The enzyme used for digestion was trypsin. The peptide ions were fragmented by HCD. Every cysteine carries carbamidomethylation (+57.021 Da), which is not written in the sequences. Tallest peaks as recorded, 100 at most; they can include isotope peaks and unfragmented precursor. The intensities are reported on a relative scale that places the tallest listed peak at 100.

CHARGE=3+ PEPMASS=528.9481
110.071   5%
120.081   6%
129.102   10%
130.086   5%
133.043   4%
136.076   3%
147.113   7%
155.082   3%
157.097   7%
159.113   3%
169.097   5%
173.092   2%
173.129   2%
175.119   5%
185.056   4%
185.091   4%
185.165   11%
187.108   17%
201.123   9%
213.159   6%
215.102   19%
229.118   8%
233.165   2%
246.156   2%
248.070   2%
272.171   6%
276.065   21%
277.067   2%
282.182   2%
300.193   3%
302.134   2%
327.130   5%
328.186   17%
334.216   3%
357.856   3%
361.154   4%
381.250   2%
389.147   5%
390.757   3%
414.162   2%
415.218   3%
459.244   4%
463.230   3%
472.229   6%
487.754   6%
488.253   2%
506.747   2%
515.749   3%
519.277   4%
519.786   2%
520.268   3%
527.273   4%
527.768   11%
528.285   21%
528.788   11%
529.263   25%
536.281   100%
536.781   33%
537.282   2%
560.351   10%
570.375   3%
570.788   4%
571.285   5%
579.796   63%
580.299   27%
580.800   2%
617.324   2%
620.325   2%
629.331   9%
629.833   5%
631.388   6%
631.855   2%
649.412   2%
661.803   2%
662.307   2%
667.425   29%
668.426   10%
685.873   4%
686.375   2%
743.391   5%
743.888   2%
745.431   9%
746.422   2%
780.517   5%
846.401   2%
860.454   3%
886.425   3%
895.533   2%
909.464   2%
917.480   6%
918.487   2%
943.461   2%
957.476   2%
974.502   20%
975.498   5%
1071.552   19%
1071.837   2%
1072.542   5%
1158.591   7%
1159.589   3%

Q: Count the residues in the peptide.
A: A total of 16 residues.

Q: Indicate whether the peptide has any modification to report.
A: No, there is none to report.

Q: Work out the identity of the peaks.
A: 129.10: y1-18; 130.09: y1-17; 147.11: y1; 155.08: PG internal; 157.10: SP-28 internal; 173.13: SL-28 internal; 185.09: SP internal; 185.17: IV-28 internal; 187.11: a2; 201.12: SL internal; 213.16: IV internal; 215.10: b2; 229.12: DI internal; 300.19: a3; 327.13: PGGD internal; 328.19: b3; 415.22: DIVS internal; 459.24: y9(2+); 487.75: y10(2+); 488.25: y10(2+) M+1; 527.27: y11-18(2+); 536.28: y11(2+); 536.78: y11(2+) M+1; 537.28: y11(2+) M+2; 560.35: y5; 570.79: y12-18(2+); 571.29: y12-17(2+); 579.80: y12(2+); 580.30: y12(2+) M+1; 580.80: y12(2+) M+2; 620.33: y13-18(2+); 629.33: y13(2+); 629.83: y13(2+) M+1; 631.39: y6; 685.87: y14(2+); 686.38: y14(2+) M+1; 743.39: y15(2+); 743.89: y15(2+) M+1; 745.43: y7; 860.45: y8; 917.48: y9; 918.49: y9 M+1; 957.48: y10-17; 974.50: y10; 975.50: y10 M+1; 1071.55: y11; 1158.59: y12; 1159.59: y12 M+1

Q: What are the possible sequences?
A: VDIVSPGGDNAGSLRK
Confidence: almost certain

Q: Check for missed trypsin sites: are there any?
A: Total missed: 1 (after R15).

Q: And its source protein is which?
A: G protein-regulated inducer of neurite outgrowth 1 (Gprin1, Q3UNH4, Mus musculus), residues 178 to 193.